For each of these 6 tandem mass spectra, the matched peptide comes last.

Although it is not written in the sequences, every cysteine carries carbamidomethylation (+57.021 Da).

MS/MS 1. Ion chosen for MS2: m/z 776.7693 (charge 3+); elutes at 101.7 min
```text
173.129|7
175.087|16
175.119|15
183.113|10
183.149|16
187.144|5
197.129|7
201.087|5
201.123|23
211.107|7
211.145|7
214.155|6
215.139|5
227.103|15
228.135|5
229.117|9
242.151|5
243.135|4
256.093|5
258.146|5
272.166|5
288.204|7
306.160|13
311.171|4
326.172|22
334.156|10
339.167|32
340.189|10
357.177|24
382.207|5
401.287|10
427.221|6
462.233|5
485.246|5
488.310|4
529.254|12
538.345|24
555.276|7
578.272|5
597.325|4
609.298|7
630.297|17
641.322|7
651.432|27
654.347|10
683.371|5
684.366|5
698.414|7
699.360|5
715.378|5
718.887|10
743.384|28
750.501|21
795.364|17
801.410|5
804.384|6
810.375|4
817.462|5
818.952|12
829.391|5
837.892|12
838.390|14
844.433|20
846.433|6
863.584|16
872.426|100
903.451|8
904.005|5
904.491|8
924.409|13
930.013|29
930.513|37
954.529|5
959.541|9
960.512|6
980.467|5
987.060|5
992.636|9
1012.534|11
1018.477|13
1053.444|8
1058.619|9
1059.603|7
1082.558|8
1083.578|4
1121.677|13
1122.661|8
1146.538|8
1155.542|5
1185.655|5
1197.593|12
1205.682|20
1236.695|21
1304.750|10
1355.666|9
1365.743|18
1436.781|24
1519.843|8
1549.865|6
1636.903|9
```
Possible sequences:
1. EVQIPELSQVFVEDVKDILK	probable, 90%
Error: +10.1 ppm
Share of listed intensity explained: 20%
Residues whose order the peaks leave open: E1-V2, P5-L7, S8-Q9, E13-K16, I18-K20
Fragment assignments: 187.144 is y3 2+, 488.310 is y4, 959.541 is y8, 1058.619 is y9, 1205.682 is y10, 1304.750 is y11, 1519.843 is y13, 930.013 is y16 2+, 229.117 is b2, 357.177 is b3, 211.107 is b2-H2O, 339.167 is b3-H2O, 201.123 is a2, 930.513 is y16 2+ M+1

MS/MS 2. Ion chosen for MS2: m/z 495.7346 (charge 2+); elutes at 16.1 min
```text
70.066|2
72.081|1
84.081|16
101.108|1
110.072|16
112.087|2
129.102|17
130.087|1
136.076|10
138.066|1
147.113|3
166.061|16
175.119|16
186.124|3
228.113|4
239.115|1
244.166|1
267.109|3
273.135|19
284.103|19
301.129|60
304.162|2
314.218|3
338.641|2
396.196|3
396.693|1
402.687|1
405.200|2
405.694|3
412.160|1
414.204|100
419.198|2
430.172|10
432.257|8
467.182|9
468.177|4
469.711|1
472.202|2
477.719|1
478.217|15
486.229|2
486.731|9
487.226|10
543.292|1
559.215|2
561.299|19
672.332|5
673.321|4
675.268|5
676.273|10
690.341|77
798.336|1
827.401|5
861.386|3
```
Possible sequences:
1. YHEEKER	secure, 99%
Error: -2.0 ppm
Share of listed intensity explained: 75%
Residues whose order the peaks leave open: none
Fragment assignments: 175.119 is y1, 304.162 is y2, 432.257 is y3, 561.299 is y4, 690.341 is y5, 827.401 is y6, 414.204 is y6 2+, 301.129 is b2, 430.172 is b3, 559.215 is b4, 543.292 is y4-H2O, 672.332 is y5-H2O, 673.321 is y5-NH3, 405.200 is y6-H2O 2+, 405.694 is y6-NH3 2+, 412.160 is b3-H2O, 798.336 is b6-H2O, 273.135 is a2, 486.731 is precursor-H2O 2+, 487.226 is precursor-NH3 2+, 239.115 is int(HE-CO), 267.109 is int(HE), 84.081 is K-NH3 immonium, 101.108 is K immonium, 110.072 is H immonium, 112.087 is R-NH3 immonium, 136.076 is Y immonium

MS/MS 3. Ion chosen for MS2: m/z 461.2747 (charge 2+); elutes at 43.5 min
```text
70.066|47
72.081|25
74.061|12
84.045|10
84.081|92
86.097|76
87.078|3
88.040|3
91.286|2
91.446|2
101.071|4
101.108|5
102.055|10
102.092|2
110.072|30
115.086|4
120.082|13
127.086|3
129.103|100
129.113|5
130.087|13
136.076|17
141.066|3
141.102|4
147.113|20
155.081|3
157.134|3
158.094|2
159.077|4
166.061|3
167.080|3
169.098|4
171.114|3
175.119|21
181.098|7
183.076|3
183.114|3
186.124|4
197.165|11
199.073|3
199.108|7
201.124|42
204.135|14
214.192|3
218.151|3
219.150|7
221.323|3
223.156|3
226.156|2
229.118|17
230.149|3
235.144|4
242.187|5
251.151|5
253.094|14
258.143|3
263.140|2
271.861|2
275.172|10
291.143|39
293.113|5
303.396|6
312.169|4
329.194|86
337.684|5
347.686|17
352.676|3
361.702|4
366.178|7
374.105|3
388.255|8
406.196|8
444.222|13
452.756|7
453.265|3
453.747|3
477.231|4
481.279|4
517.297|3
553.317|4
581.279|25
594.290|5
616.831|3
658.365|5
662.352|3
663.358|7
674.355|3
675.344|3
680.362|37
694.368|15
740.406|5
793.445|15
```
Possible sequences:
1. KIYELAGK	secure, 99%
Error: +1.9 ppm
Share of listed intensity explained: 43%
Residues whose order the peaks leave open: none
Fragment assignments: 147.113 is y1, 204.135 is y2, 275.172 is y3, 388.255 is y4, 517.297 is y5, 680.362 is y6, 793.445 is y7, 242.187 is b2, 129.103 is y1-H2O, 130.087 is y1-NH3, 186.124 is y2-H2O, 258.143 is y3-NH3, 662.352 is y6-H2O, 101.108 is a1, 214.192 is a2, 452.756 is precursor-NH3 2+, 406.196 is int(IYE), 477.231 is int(YELA), 84.045 is E-H2O immonium, 84.081 is K-NH3 immonium, 86.097 is L/I immonium, 102.055 is E immonium, 136.076 is Y immonium

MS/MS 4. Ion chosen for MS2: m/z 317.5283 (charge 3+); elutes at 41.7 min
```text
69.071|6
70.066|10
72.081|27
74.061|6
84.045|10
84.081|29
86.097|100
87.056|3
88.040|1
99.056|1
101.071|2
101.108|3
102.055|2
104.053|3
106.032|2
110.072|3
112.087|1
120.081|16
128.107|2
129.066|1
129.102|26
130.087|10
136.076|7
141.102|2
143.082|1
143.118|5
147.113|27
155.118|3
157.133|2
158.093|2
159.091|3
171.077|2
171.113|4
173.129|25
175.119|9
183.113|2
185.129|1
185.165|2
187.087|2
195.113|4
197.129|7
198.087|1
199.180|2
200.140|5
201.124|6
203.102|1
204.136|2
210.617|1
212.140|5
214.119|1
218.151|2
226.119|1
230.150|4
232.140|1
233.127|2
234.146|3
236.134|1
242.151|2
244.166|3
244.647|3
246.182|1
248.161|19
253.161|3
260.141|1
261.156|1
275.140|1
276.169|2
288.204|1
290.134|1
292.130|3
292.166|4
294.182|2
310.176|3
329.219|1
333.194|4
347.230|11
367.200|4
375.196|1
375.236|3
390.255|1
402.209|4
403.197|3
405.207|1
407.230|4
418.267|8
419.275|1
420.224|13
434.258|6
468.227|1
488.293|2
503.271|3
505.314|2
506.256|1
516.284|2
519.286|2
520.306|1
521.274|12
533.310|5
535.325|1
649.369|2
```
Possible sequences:
1. KYQIAVTK	probable, 95%
Error: +3.6 ppm
Share of listed intensity explained: 61%
Residues whose order the peaks leave open: K1-Y2
Fragment assignments: 147.113 is y1, 74.061 is y1 2+, 248.161 is y2, 347.230 is y3, 418.267 is y4, 292.166 is b2, 420.224 is b3, 210.617 is b3 2+, 533.310 is b4, 129.102 is y1-H2O, 130.087 is y1-NH3, 230.150 is y2-H2O, 329.219 is y3-H2O, 201.124 is y4-NH3 2+, 275.140 is b2-NH3, 403.197 is b3-NH3, 516.284 is b4-NH3, 101.108 is a1, 505.314 is a4, 143.118 is int(AV-CO), 157.133 is int(IA-CO), 171.113 is int(AV), 185.129 is int(IA), 242.151 is int(QI), 292.130 is int(YQ), 72.081 is V immonium, 84.045 is Q-NH3 immonium, 84.081 is K-NH3 immonium, 86.097 is L/I immonium, 101.071 is Q immonium, 136.076 is Y immonium

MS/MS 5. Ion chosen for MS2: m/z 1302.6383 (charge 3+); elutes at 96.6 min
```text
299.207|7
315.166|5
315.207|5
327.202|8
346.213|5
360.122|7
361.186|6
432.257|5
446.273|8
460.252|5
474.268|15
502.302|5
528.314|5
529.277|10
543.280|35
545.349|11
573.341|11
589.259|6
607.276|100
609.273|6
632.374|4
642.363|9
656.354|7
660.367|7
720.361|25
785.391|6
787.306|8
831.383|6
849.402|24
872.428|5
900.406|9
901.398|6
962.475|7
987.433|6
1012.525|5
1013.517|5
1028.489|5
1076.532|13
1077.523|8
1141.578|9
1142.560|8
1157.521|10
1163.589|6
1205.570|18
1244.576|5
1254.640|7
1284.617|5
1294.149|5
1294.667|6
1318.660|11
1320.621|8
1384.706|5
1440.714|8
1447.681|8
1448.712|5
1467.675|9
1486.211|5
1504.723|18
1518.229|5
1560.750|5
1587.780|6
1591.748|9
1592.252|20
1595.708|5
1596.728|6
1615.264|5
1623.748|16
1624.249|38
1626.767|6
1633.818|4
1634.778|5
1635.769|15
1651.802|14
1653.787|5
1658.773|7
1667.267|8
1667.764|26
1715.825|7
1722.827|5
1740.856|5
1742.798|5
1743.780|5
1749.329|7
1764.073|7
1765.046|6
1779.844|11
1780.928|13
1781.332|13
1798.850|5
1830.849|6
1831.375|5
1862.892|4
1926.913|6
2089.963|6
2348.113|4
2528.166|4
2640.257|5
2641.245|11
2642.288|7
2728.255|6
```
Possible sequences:
1. VFVGGLSPDTSEEQIKEYFGAFGEIENIELPM[+15.9949]DTK	secure, 99%
Error: +8.3 ppm
Share of listed intensity explained: 58%
Residues whose order the peaks leave open: V1-V3, P8-E17, P31-K35
Fragment assignments: 607.276 is y5, 720.361 is y6, 849.402 is y7, 962.475 is y8, 1076.532 is y9, 1205.570 is y10, 1318.660 is y11, 1447.681 is y12, 1504.723 is y13, 1651.802 is y14, 1722.827 is y15, 1779.844 is y16, 1926.913 is y17, 2089.963 is y18, 1623.748 is y28 2+, 1667.267 is y29 2+, 346.213 is b3, 460.252 is b5, 573.341 is b6, 660.367 is b7, 543.280 is y5-CH4SO, 589.259 is y5-H2O, 831.383 is y7-H2O, 1012.525 is y9-CH4SO, 1141.578 is y10-CH4SO, 1440.714 is y13-CH4SO, 1587.780 is y14-CH4SO, 1634.778 is y14-NH3, 1591.748 is y28-CH4SO 2+, 1615.264 is y28-NH3 2+, 1658.773 is y29-NH3 2+, 1743.780 is y31-NH3 2+, 642.363 is b7-H2O, 632.374 is a7, 315.166 is int(GGLS), 327.202 is int(VGGL), 360.122 is int(PM[+15.9949]D), 361.186 is int(FVGG), 1592.252 is y28-CH4SO 2+ M+1, 1624.249 is y28 2+ M+1, 1667.764 is y29 2+ M+1

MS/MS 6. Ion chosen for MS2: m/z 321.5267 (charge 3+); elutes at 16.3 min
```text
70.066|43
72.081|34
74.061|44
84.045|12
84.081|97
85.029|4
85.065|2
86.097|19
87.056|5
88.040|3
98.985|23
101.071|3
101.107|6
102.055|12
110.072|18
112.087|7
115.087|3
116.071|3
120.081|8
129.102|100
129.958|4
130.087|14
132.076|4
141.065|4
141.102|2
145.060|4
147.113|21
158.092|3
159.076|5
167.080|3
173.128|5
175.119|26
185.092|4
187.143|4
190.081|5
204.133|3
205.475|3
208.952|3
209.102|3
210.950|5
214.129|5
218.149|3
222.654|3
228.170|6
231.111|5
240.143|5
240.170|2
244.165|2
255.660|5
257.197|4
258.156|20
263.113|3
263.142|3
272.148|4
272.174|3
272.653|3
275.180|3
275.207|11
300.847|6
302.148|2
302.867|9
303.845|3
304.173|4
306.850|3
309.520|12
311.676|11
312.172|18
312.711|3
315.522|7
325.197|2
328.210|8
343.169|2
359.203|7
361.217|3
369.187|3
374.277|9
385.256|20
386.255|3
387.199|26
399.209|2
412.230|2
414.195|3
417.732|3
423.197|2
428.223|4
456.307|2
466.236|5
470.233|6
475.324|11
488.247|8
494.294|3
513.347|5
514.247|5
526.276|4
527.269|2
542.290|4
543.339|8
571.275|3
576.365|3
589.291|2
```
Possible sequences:
1. RTETTVKK	secure, 99%
Error: +2.7 ppm
Share of listed intensity explained: 51%
Residues whose order the peaks leave open: R1-T2
Fragment assignments: 147.113 is y1, 74.061 is y1 2+, 275.207 is y2, 374.277 is y3, 475.324 is y4, 258.156 is b2, 387.199 is b3, 488.247 is b4, 589.291 is b5, 129.102 is y1-H2O, 130.087 is y1-NH3, 257.197 is y2-H2O, 240.143 is b2-H2O, 369.187 is b3-H2O, 470.233 is b4-H2O, 359.203 is a3, 315.522 is precursor-H2O 3+, 72.081 is V immonium, 84.045 is E-H2O immonium, 84.081 is K-NH3 immonium, 101.107 is K immonium, 102.055 is E immonium, 112.087 is R-NH3 immonium

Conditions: The sample derives from Homo sapiens. Whole cell lysates pulled down with anti-Flag affinity gel; eluates run on SDS-PAGE, Coomassie-stained, all bands excised and in-gel digested; LC-MS/MS on Q Exactive HF; proteins searched against human UniProt at 1% FDR. Sample conditions: material: cells; extract: anti-Flag immunoprecipitation. Proteolysis: trypsin. Instrument: Q Exactive HF, HCD.